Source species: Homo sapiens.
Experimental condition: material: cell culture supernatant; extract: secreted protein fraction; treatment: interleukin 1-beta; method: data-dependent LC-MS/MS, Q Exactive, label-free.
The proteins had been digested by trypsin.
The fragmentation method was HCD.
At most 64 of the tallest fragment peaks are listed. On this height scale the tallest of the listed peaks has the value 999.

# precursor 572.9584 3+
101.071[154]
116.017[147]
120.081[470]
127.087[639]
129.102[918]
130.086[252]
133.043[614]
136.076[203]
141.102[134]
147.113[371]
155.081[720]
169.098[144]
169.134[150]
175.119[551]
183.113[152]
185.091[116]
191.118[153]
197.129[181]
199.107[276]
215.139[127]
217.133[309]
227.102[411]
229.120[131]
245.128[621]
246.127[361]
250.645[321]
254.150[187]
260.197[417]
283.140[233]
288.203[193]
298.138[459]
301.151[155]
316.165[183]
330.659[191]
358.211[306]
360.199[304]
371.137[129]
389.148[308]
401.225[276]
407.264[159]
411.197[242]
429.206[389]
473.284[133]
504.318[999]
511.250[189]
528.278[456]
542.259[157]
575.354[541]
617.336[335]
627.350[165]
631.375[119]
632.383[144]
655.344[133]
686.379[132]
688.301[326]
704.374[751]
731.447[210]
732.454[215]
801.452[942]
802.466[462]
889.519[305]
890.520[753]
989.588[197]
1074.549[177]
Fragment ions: 504.318 [y4], 801.452 [y7], 129.102 [y1-H2O], 133.043 [C(cam) immonium], 575.354 [y5], 120.081 [F immonium], 298.138 [internal-PEA], 528.278 [b5], 260.197 [y2], 429.206 [b4], 147.113 [y1], 688.301 [b6], 389.148 [internal-C(+57.02)LD], 358.211 [internal-PFL], 401.225 [y7++], 130.086 [y1-NH3], 411.197 [b4-H2O], 283.140 [b3-H2O], 511.250 [b5-NH3], 316.165 [internal-APF], 407.264 [y3], 542.259 [internal-PEAPF], 301.151 [b3], 101.071 [Q immonium], 655.344 [internal-PEAPFL]
Match: N(+0.98)GKQVC(+57.02)LDPEAPFLK [0.95]
PTMs: deamidation on N1 and carbamidomethylation on C6; Formula: C76H121N19O24S; Monoisotopic mass: 1715.8553 Da; Precursor mass error: -1.1 ppm; Protein: C-X-C motif chemokine 6 (CXCL6, P80162); Location: 86-100; Taxon: Homo sapiens; Observed mass: 1715.853 Da; Stretches of unproven order: N1-K3, L7-D8, P9-E10